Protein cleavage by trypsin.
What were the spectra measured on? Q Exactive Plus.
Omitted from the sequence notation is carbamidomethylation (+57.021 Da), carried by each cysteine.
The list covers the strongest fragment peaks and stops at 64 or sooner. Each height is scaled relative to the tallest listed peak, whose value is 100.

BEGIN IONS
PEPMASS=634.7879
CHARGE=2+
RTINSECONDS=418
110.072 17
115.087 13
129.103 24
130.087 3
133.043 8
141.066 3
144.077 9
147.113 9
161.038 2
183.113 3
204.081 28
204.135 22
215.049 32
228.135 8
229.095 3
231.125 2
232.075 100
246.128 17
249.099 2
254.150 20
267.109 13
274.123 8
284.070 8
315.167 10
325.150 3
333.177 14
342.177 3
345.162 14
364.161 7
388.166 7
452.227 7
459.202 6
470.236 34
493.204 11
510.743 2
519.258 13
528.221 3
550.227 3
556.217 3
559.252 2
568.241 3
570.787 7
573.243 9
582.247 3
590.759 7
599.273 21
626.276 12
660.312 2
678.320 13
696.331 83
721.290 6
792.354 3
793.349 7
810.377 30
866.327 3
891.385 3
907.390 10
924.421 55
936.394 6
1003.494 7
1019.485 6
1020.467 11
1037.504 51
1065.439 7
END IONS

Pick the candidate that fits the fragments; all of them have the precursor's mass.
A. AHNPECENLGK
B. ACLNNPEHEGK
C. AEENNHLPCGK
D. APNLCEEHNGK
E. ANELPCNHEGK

Answer: B
b and y ions matched in the spectrum: 4 for A, 16 for B, 6 for C, 4 for D and 7 for E.

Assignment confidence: very high
Explained peaks: b2 (232.075), y6 (696.331), y8 (924.421), y9 (1037.504), y4 (470.236), y7 (810.377), a2 (204.081), y1-H2O (129.103), y2 (204.135), y5 (599.273), internal-CL-CO (246.128), H immonium (110.072), y3 (333.177), b3 (345.162), y6-H2O (678.320), internal-EH (267.109), y9²⁺ (519.258), parent-NH3²⁺ (626.276), internal-PEHE (493.204), y9-NH3 (1020.467), y3-H2O (315.167), y8-NH3 (907.390), b5 (573.243), y1 (147.113), internal-LN (228.135), C(cam) immonium (133.043), internal-CL (274.123), b9 (1065.439), internal-PEH (364.161), internal-CLN (388.166), y7-NH3 (793.349), y10-NH3²⁺ (590.759), y4-H2O (452.227), b4 (459.202), y9-H2O (1019.485), b8 (936.394), y1-NH3 (130.087), internal-PEHEG (550.227), b5-NH3 (556.217), internal-LNN (342.177), internal-NN (229.095), y5-NH3 (582.247), y7-H2O (792.354), internal-EH-H2O (249.099), y9-NH3²⁺ (510.743)